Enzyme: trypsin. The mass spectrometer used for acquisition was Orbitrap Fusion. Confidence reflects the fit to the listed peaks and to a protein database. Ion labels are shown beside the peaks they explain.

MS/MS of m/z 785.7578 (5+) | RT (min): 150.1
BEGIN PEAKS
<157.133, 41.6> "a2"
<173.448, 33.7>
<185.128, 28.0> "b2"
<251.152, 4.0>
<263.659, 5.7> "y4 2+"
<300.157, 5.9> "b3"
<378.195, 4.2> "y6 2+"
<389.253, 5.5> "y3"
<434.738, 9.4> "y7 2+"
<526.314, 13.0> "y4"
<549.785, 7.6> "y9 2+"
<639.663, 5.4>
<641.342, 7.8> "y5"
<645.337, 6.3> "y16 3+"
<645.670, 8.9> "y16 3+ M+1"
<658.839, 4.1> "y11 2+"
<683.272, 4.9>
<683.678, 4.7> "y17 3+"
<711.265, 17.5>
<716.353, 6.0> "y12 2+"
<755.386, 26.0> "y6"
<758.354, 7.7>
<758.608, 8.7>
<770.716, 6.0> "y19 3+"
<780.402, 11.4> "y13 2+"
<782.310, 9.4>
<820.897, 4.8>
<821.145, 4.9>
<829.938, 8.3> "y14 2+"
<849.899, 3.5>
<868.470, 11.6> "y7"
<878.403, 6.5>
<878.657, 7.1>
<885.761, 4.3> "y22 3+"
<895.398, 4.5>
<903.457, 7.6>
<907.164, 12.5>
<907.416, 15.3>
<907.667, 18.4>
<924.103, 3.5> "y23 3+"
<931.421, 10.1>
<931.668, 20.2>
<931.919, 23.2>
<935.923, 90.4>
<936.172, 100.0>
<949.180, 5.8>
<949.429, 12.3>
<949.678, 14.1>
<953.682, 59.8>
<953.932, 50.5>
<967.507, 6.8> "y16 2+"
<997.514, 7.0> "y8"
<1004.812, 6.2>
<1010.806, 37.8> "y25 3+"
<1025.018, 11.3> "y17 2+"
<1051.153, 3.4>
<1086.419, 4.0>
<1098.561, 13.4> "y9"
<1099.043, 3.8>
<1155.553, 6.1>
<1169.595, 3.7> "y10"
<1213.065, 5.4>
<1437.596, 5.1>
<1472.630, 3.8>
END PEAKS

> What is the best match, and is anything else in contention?
LADDDDLHPYDTEDNFDQFVKDFATEINDHTIR
Confidence: near certain, 99%
Not ruled out: n/a

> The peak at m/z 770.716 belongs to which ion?
The ion at m/z 770.716 is y19 3+, corresponding to the last 19 residues (NFDQFVKDFATEINDHTIR), charge 3+.

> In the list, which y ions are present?
y3, y4, y5, y6, y7, y8, y9, y10, y11, y12, y13, y14, y16, y17, y19, y22, y23 and y25.

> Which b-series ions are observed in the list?
b2 and b3.